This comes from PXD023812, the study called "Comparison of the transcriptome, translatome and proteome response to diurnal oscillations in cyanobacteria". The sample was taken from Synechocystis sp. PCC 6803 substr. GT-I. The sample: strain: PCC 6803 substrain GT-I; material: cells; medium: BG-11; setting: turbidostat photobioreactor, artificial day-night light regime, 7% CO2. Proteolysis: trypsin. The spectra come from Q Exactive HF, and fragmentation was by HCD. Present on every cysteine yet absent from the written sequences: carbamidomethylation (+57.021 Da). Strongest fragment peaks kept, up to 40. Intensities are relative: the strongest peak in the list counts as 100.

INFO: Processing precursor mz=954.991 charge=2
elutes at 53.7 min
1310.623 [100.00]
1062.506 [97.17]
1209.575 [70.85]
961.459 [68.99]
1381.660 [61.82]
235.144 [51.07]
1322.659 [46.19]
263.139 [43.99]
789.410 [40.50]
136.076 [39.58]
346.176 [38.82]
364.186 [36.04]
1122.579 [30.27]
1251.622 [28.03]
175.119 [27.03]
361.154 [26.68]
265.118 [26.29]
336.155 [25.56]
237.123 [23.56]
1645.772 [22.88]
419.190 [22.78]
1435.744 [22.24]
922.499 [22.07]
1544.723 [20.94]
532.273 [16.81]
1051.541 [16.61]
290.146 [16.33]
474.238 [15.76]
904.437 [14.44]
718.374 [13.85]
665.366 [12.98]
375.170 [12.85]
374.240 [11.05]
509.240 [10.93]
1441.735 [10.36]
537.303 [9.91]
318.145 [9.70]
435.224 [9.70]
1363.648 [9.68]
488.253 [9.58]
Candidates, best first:
1. VNM(ox)LLAEAEGSLGAYGVAK, probability 0.99
PTMs: oxidation on M3
Molecular formula: C83H137N21O28S
Intensity explained: 27%
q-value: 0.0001
Protein: N-acetyl-gamma-glutamyl-phosphate reductase (argC, P54899)
Protein positions: 194-212
Organism: Synechocystis sp.
Neutral mass: 1907.967 Da
Residues whose order the peaks leave open: V1-M3, G10-L12, G13-A14, G16-K19
Interpreted peaks:
y4: 374.240
y5: 537.303
y7: 665.366
y10: 922.499
y11: 1051.541
y12: 1122.579
y13: 1251.622
y14: 1322.659
y15: 1435.744
y15 2+: 718.374
b3: 361.154
b4: 474.238
int. NM(ox)L: 375.170
int. NM(ox)LL: 488.253
imm. Y: 136.076
Probable co-eluting peptide: YVTYATFTGDASVLEDR, charge 2, m/z 954.45; its peaks: y1 175.119, b2 263.139, y2 290.146, b3 364.186, y3 419.190, y4 532.273, y7 789.410, y8 904.437, y9 961.459, y10 1062.506, y11 1209.575, y12 1310.623, y13 1381.660, y14 1544.723, y15 1645.772